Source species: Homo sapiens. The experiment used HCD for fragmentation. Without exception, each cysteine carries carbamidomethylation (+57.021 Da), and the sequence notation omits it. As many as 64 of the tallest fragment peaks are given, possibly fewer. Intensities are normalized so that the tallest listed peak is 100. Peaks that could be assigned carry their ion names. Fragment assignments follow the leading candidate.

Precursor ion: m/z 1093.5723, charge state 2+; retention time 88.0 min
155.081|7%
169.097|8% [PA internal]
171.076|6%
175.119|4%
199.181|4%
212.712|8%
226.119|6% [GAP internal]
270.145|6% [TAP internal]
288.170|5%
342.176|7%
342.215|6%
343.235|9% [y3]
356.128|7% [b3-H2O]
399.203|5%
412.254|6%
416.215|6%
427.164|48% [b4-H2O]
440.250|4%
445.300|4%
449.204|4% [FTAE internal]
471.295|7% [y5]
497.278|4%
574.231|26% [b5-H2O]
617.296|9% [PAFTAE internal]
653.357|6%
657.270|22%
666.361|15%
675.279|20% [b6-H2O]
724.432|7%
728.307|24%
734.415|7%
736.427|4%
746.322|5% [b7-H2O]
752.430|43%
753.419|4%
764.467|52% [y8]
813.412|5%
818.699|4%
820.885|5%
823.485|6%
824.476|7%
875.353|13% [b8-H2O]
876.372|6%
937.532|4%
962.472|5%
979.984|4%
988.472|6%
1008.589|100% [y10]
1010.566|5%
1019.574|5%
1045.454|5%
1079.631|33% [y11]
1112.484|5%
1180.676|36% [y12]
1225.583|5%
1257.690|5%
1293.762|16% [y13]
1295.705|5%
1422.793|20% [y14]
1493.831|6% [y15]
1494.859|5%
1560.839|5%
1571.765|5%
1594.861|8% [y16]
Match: EM(ox)PAFTAELTAPFPPVGAPVK
Est. probability: 90%
Modifications: oxidation on M2
Formula: C102H156N22O29S
Mass error: +7.8 ppm
Source protein: Collagen alpha-1(VIII) chain (COL8A1, P27658)
Observed mass: 2185.130 Da
Order not fixed by the main ion series: E1-F5, P12-F13, P14-V16, G17-A18, P19-K21